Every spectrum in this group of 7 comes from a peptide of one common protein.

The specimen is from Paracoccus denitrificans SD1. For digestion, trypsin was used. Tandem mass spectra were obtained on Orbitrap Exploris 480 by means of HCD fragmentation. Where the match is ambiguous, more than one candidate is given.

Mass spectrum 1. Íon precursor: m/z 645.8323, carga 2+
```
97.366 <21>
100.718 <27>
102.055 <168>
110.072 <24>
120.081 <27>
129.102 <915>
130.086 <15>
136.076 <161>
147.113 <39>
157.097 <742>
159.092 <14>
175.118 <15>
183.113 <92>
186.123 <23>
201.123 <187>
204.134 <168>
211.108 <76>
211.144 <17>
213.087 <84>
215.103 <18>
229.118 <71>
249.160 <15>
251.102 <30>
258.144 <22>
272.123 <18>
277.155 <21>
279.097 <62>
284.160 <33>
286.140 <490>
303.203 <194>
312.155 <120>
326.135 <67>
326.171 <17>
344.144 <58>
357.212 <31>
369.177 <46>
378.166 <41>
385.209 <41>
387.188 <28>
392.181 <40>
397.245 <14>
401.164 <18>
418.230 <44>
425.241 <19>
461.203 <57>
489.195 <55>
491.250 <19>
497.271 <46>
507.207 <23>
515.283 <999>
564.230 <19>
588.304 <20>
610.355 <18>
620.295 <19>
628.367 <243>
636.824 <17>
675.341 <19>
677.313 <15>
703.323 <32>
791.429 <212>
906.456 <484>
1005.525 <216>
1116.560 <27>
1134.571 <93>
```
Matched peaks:
* 147.11 = y1+ +K
* 204.13 = y2+ +G
* 303.20 = y3+ +V
* 418.23 = y4+ +D
* 515.28 = y5+ +P
* 628.37 = y6+ +L
* 791.43 = y7+ +Y
* 906.46 = y8+ +D
* 1005.53 = y9+ +V
* 1134.57 = y10+ +E
* 157.10 = b2+ +GV
* 286.14 = b3+ +E
* 385.21 = b4+ +V
* 130.09 = y1-NH3+
* 186.12 = y2-H2O+
* 497.27 = y5-H2O+
* 610.36 = y6-H2O+
* 1116.56 = y10-H2O+
* 129.10 = a2+
* 258.14 = a3+
* 357.21 = a4+
* 636.82 = precursor-H2O++
* 201.12 = internal VE-CO
* 211.11 = internal VE-H2O
* 211.14 = internal LP
* 213.09 = internal PD
* 215.10 = internal VD
* 229.12 = internal VE
* 249.16 = internal YL-CO
* 251.10 = internal DY-CO
* 272.12 = internal DVG
* 277.16 = internal YL
* 279.10 = internal DY
* 312.16 = internal PDV
* 326.14 = internal EVD-H2O
* 326.17 = internal LPD
* 344.14 = internal EVD
* 369.18 = internal PDVG
* 378.17 = internal VDY
* 392.18 = internal DYL
* 425.24 = internal LPDV
* 491.25 = internal VDYL
* 507.21 = internal EVDY
* 102.06 = imm E
* 136.08 = imm Y
Sequence: GVEVDYLPDVGK 99%

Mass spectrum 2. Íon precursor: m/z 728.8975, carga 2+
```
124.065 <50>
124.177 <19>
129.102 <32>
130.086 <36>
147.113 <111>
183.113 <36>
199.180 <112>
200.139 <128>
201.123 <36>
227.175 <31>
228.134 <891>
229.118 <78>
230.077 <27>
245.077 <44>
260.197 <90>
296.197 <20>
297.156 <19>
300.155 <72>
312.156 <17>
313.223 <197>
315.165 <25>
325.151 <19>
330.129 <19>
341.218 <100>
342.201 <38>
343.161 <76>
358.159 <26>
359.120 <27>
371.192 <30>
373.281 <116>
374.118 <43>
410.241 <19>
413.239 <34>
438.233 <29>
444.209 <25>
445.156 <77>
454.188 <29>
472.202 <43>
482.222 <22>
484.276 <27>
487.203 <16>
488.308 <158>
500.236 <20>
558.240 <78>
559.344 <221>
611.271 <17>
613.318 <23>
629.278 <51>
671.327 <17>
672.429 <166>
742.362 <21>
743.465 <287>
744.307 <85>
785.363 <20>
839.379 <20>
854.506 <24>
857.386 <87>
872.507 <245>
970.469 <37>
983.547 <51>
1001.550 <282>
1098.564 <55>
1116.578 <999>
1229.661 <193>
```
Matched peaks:
* 147.11 = y1+ +K
* 260.20 = y2+ +L
* 373.28 = y3+ +L
* 488.31 = y4+ +D
* 559.34 = y5+ +A
* 672.43 = y6+ +L
* 743.47 = y7+ +A
* 872.51 = y8+ +E
* 1001.55 = y9+ +E
* 1116.58 = y10+ +D
* 1229.66 = y11+ +I
* 228.13 = b3+ +GGL
* 341.22 = b4+ +I
* 785.36 = b8+
* 129.10 = y1-H2O+
* 130.09 = y1-NH3+
* 854.51 = y8-H2O+
* 983.55 = y9-H2O+
* 1098.56 = y10-H2O+
* 438.23 = b5-H2O+
* 200.14 = a3+
* 313.22 = a4+
* 199.18 = internal LI-CO
* 201.12 = internal ID-CO
* 227.18 = internal LI
* 229.12 = internal ID
* 245.08 = internal DE
* 300.16 = internal LAD
* 330.13 = internal EEA
* 342.20 = internal LID
* 358.16 = internal IDE
* 371.19 = internal ALAD
* 374.12 = internal DEE
* 413.24 = internal LADL
* 445.16 = internal DEEA
* 487.20 = internal IDEE
Sequence: GGLIDEEALADLLK 99%

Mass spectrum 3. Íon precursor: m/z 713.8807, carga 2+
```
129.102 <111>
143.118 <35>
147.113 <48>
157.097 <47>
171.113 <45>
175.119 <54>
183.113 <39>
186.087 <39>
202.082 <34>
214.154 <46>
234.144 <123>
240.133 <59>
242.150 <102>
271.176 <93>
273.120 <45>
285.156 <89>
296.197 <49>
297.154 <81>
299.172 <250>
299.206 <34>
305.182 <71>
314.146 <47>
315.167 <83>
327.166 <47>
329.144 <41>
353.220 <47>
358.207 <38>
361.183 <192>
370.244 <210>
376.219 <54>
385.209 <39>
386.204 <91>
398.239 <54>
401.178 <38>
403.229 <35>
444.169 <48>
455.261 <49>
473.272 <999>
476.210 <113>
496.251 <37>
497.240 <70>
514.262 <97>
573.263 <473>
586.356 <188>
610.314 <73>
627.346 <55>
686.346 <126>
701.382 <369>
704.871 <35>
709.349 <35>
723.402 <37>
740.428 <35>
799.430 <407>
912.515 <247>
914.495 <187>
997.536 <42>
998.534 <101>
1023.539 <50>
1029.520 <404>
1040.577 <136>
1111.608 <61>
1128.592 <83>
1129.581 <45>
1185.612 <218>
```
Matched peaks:
* 147.11 = y1+ +K
* 234.14 = y2+ +S
* 305.18 = y3+ +A
* 376.22 = y4+ +A
* 473.27 = y5+ +P
* 586.36 = y6+ +I
* 701.38 = y7+ +D
* 914.50 = y9+ +NV
* 1029.52 = y10+ +D
* 1128.59 = y11+ +V
* 1185.61 = y12+ +G
* 242.15 = b3+ +AGI
* 299.17 = b4+ +G
* 398.24 = b5+ +V
* 129.10 = y1-H2O+
* 358.21 = y4-H2O+
* 455.26 = y5-H2O+
* 709.35 = b8-NH3+
* 214.15 = a3+
* 271.18 = a4+
* 370.24 = a5+
* 704.87 = precursor-H2O++
* 143.12 = internal GI-CO
* 157.10 = internal GV
* 171.11 = internal GI
* 240.13 = internal PAA
* 327.17 = internal PAAS
* 329.14 = internal VDN
* 353.22 = internal IPAA
* 385.21 = internal IGVD
* 444.17 = internal DNVD
Sequence: AGIGVDNVDIPAASK 99%

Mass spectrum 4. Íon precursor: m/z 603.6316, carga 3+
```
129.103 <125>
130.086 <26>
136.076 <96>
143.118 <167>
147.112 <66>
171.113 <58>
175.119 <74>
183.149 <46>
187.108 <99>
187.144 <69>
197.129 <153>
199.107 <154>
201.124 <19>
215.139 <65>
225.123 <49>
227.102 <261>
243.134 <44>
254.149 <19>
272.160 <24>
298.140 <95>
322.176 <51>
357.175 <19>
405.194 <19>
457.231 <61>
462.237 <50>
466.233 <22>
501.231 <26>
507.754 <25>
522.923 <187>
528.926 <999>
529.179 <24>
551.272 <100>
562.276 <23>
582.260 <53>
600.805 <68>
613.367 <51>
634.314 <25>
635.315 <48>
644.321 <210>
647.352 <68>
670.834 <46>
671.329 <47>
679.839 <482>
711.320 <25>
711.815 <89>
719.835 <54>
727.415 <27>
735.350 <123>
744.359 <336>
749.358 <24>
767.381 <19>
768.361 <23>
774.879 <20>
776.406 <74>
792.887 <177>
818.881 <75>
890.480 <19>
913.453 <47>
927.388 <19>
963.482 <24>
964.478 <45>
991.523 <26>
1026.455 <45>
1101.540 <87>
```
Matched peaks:
* 147.11 = y1+ +K
* 462.24 = y3+ +WE
* 647.35 = y5+ +GK
* 913.45 = y7+ +HE
* 457.23 = y7++
* 507.75 = y8++ +T
* 1101.54 = y9+ +S
* 551.27 = y9++
* 600.81 = y10++ +V
* 644.32 = y11++ +S
* 679.84 = y12++ +A
* 744.36 = y13++ +E
* 792.89 = y14++ +P
* 528.93 = y14+++
* 225.12 = b2+ +(pyro)-QL
* 322.18 = b3+ +P
* 129.10 = y1-H2O+
* 130.09 = y1-NH3+
* 635.32 = y11-H2O++
* 670.83 = y12-H2O++
* 671.33 = y12-NH3++
* 735.35 = y13-H2O++
* 197.13 = a2+
* 187.11 = internal SV
* 199.11 = internal PE-CO
* 227.10 = internal PE
* 298.14 = internal PEA
Sequence: (pyro)-QLPEASVSTHEGKWEK 99%
Probably co-isolated: DVTYNPEVIR, charge 2, m/z 603.31; its peaks: y1+ 175.12, y5+ 613.37, y6+ 727.42, y7+ 890.48, y8+ 991.52

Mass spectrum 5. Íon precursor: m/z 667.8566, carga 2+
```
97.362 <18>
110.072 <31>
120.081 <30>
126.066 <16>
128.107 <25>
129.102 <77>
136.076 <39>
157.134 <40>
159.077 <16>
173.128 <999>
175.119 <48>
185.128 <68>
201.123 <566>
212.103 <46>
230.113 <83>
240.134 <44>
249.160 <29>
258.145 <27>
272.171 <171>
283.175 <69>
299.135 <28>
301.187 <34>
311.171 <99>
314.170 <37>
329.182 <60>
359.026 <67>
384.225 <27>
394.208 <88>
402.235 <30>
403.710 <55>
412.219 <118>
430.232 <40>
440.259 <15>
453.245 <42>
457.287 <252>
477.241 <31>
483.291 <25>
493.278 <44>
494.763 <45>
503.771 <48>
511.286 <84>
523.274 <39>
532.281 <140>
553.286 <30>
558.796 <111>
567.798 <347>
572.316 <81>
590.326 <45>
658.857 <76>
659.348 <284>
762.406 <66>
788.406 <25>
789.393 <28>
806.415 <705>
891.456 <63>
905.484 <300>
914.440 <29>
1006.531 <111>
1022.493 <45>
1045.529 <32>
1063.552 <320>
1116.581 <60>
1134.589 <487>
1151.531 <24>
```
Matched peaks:
* 175.12 = y1+ +R
* 272.17 = y2+ +P
* 457.29 = y4+ +GK
* 572.32 = y5+ +D
* 659.35 = y6+ +S
* 806.42 = y7+ +F
* 403.71 = y7++
* 905.48 = y8+ +V
* 453.25 = y8++
* 1006.53 = y9+ +T
* 503.77 = y9++
* 1134.59 = y11+ +AG
* 567.80 = y11++
* 201.12 = b2+ +SI
* 329.18 = b4+ +AG
* 430.23 = b5+ +T
* 440.26 = y4-NH3+
* 788.41 = y7-H2O+
* 789.39 = y7-NH3+
* 494.76 = y9-H2O++
* 1116.58 = y11-H2O+
* 558.80 = y11-H2O++
* 311.17 = b4-H2O+
* 412.22 = b5-H2O+
* 511.29 = b6-H2O+
* 1045.53 = b11-H2O+
* 523.27 = b11-H2O++
* 173.13 = a2+
* 301.19 = a4+
* 402.24 = a5+
* 658.86 = precursor-H2O++
* 157.13 = internal IA-CO
* 159.08 = internal GT
* 185.13 = internal IA
* 212.10 = internal AGT-H2O
* 230.11 = internal AGT
* 240.13 = internal GTV-H2O
* 258.15 = internal GTV
* 283.18 = internal GKP
* 120.08 = imm F
Sequence: SIAGTVFSDGKPR 99%

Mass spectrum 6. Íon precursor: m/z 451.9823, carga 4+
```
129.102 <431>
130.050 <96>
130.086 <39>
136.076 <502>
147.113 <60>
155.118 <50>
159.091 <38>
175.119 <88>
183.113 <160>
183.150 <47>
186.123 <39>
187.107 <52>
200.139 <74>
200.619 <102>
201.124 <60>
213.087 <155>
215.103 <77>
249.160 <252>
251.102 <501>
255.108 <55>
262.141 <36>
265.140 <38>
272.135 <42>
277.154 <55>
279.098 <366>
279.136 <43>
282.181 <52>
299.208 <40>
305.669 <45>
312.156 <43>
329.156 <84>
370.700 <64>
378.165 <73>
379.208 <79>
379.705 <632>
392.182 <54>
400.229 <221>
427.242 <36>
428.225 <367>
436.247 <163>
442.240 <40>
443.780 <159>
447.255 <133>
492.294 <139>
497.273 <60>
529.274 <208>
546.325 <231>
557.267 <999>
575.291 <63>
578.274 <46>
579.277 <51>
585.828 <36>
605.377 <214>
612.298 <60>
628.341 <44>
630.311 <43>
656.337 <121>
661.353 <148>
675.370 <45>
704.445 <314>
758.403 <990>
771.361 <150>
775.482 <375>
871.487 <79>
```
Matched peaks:
* 147.11 = y1+ +K
* 262.14 = y2+ +D
* 447.26 = y4+ +GK
* 546.33 = y5+ +V
* 661.35 = y6+ +D
* 758.40 = y7+ +P
* 379.71 = y7++
* 871.49 = y8+ +L
* 436.25 = y8++
* 575.29 = y10++ +DY
* 272.14 = b2+ +DR
* 329.16 = b3+ +G
* 428.23 = b4+ +V
* 557.27 = b5+ +E
* 279.14 = b5++
* 656.34 = b6+ +V
* 771.36 = b7+ +D
* 129.10 = y1-H2O+
* 130.09 = y1-NH3+
* 187.11 = y3-NH3++
* 370.70 = y7-H2O++
* 427.24 = y8-H2O++
* 255.11 = b2-NH3+
* 400.23 = a4+
* 529.27 = a5+
* 628.34 = a6+
* 186.12 = internal GK
* 213.09 = internal PD
* 215.10 = internal VD
* 249.16 = internal YL-CO
* 251.10 = internal DY-CO
* 277.15 = internal YL
* 279.10 = internal DY
* 312.16 = internal PDV
* 378.17 = internal VDY
* 392.18 = internal DYL
* 442.24 = internal RGVE
* 497.27 = internal PDVGK
* 612.30 = internal PDVGKD
* 136.08 = imm Y
Sequence: DRGVEVDYLPDVGKDK 99%
Probably co-isolated: KAVLLGFR, charge 2, m/z 452.29; its peaks: y1+ 175.12, b2+ 200.14, b3+ 299.21, y3+ 379.21, y4+ 492.29, y5+ 605.38, y6+ 704.45, y7+ 775.48

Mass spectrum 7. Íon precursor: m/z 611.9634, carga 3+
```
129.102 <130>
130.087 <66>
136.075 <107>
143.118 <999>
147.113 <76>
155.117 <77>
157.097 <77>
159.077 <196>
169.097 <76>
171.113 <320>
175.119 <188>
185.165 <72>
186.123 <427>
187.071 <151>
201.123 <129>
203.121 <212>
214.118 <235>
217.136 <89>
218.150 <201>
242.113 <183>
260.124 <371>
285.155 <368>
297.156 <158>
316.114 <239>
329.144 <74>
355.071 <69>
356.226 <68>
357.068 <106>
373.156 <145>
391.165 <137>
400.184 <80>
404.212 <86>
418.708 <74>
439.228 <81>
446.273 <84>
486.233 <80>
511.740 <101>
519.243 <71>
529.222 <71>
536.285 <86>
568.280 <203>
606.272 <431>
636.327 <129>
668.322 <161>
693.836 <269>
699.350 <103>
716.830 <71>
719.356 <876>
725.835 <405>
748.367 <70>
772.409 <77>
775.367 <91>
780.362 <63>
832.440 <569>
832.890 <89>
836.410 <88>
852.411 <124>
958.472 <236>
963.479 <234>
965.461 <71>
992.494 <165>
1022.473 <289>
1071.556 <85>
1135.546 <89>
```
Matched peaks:
* 175.12 = y1+ +R
* 439.23 = y3+ +YT
* 699.35 = y5+ +M(ox)L
* 836.41 = y6+ +H
* 418.71 = y6++
* 965.46 = y7+ +E
* 1022.47 = y8+ +G
* 511.74 = y8++
* 668.32 = y11++ +AEI
* 725.84 = y12++ +D
* 775.37 = y13++ +V
* 171.11 = b2+ +GI
* 285.16 = b3+ +N
* 1135.55 = b11+
* 772.41 = y6-CH4SO+
* 958.47 = y8-CH4SO+
* 1071.56 = y9-CH4SO+
* 636.33 = y11-CH4SO++
* 693.84 = y12-CH4SO++
* 716.83 = y12-H2O++
* 852.41 = b9-NH3+
* 143.12 = a2+
* 316.11 = internal DAE
* 329.14 = internal NVD
* 400.18 = internal NVDA
* 136.08 = imm Y
Sequence: GINVDAEIGEHM(ox)LYTR 99%

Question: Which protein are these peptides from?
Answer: D-3-phosphoglycerate dehydrogenase (Pden_0814, A1B082).

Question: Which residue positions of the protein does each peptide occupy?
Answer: DRGVEVDYLPDVGKDK (20-35), GVEVDYLPDVGK (22-33), AGIGVDNVDIPAASK (73-87), QLPEASVSTHEGKWEK (117-132), GGLIDEEALADLLK (234-247), SIAGTVFSDGKPR (426-438), GINVDAEIGEHMLYTR (444-459).

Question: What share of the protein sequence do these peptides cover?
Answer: In residues: 90 of 529, or 17%.